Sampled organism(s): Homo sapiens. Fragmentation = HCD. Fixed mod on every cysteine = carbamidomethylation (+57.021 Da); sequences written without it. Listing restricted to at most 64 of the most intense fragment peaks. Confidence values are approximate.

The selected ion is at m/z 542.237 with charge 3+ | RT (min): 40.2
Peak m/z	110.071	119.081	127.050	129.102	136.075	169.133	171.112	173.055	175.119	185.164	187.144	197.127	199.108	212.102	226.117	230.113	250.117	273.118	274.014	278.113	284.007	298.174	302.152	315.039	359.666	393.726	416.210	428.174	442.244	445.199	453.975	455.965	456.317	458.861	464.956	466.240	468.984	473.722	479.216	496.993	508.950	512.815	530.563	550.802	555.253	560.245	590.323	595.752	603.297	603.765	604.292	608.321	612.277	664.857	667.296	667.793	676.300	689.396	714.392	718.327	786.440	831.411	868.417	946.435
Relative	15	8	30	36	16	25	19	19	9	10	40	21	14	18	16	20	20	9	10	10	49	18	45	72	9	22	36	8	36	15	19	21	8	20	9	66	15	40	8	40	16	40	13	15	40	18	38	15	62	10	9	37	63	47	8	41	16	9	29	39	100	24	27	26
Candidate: GDTQNYDLDHGFSR (very high, 99%)
Chemical formula: C68H97N21O26
Monoisotopic mass: 1623.6914 Da
Intensity explained: 35%
Backbone bonds with an ion: 10 of 13
Protein match: BTB/POZ domain-containing protein 9 (BTBD9, Q96Q07)
Measured neutral mass: 1623.689 Da
Residues whose order the peaks leave open: G1-D2, G11-S13
Explained peaks: 466.24 -> y4, 612.28 -> y10^2, 603.30 -> y5, 302.15 -> y5^2, 667.79 -> y11-NH3^2, 555.25 -> y9^2, 473.72 -> y8^2, 718.33 -> y6, 416.21 -> y7^2, 946.44 -> y8, 831.41 -> y7, 173.06 -> b2, 676.30 -> y11^2, 136.08 -> Y immonium, 110.07 -> H immonium, 603.77 -> y10-NH3^2, 175.12 -> y1, 359.67 -> y6^2, 667.30 -> y11-H2O^2